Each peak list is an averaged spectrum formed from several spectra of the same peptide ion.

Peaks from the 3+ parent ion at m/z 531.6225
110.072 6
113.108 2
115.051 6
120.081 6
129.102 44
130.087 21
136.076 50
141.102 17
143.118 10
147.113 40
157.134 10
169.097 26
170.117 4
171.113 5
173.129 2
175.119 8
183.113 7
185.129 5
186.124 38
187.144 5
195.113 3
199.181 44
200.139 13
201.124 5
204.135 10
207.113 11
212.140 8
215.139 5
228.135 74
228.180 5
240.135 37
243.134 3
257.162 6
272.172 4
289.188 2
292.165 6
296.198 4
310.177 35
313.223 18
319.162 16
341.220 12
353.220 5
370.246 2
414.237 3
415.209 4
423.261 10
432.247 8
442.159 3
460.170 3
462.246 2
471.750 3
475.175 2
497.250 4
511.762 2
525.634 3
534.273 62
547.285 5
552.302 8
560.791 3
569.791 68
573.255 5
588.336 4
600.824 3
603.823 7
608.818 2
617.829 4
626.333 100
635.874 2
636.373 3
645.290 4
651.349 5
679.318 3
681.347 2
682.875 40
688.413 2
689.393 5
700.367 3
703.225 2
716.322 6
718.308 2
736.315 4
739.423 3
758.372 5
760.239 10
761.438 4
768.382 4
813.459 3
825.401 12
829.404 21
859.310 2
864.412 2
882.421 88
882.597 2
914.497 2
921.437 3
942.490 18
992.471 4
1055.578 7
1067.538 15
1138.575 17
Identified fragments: 147.11: y1 +K, 310.18: y2 +Y, 423.26: y3 +L, 552.30: y4 +E, 681.35: y5 +E, 768.38: y6 +S, 825.40: y7 +G, 882.42: y8 +G, 115.05: b2 +GG, 228.14: b3 +L, 341.22: b4 +I, 129.10: y1-H2O, 130.09: y1-NH3, 292.17: y2-H2O, 864.41: y8-H2O, 200.14: a3, 313.22: a4, 136.08: imm. Y
Leading candidate: GGLILAK(cm)GGSEELYK
Est. probability: 0.99
Formula: C71H117N17O24; Calculated mass: 1591.8457 Da; Matched intensity: 35%; Bond coverage: 11 of 14; From protein: Serine hydroxymethyltransferase (glyA, P0A825); Location: 236-250; Taxon: Escherichia coli

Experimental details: Sample: Escherichia coli. Ion dissociation was performed by HCD.